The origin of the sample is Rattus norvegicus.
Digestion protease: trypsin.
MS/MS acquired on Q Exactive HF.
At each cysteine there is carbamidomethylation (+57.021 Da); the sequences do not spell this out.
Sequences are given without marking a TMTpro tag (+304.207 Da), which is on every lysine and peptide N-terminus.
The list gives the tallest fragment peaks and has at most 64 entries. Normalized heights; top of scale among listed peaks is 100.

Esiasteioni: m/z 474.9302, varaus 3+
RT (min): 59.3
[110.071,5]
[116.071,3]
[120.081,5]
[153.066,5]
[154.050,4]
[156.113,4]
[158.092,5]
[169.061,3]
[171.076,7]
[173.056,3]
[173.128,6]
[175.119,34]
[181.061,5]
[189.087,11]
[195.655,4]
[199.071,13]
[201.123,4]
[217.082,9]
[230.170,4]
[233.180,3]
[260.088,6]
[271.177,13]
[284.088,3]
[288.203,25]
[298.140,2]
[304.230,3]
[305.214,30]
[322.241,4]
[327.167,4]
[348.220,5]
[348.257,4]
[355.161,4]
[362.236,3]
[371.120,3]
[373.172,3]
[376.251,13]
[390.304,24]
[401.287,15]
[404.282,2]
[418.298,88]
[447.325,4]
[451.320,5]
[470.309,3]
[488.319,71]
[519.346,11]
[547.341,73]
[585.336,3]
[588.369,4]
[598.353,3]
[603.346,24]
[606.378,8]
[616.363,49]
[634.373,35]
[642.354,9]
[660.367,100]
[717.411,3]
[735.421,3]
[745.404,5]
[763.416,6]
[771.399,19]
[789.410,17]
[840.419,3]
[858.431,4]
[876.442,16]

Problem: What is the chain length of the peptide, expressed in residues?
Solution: It has 10 residues.

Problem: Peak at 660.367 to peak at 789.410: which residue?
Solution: Gap: 129.043 | Match: glutamate (E) | Residue mass: 129.043

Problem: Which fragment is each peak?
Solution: 158.092 [y1-NH3], 173.056 [internal GD], 173.128 [internal SL-CO], 175.119 [y1], 189.087 [internal ES-CO], 199.071 [internal ES-H2O], 201.123 [internal SL], 217.082 [internal ES], 260.088 [internal GDS], 271.177 [y2-NH3], 288.203 [y2], 305.214 [tag ion], 373.172 [internal GDSL], 390.304 [a1], 401.287 [y3], 418.298 [b1], 470.309 [y4-H2O], 488.319 [y4], 519.346 [a2], 547.341 [b2], 585.336 [y5-H2O], 603.346 [y5], 606.378 [a3], 616.363 [b3-H2O], 634.373 [b3], 642.354 [y6-H2O], 660.367 [y6], 735.421 [a4], 745.404 [b4-H2O], 763.416 [b4], 771.399 [y7-H2O], 789.410 [y7], 858.431 [y8-H2O], 876.442 [y8]

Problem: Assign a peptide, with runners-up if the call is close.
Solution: LESEGDSLLR, 0.99

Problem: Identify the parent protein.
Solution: Protein transport protein Sec31A (Sec31a, Q9Z2Q1), residues 676 to 685.

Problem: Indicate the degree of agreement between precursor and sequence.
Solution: The calculated m/z equals 474.9302; accordingly, the error equals +0.1 ppm.

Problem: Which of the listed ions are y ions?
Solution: y1, y2, y3, y4, y5, y6, y7 and y8.

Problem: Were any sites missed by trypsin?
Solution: Missed cleavages: none.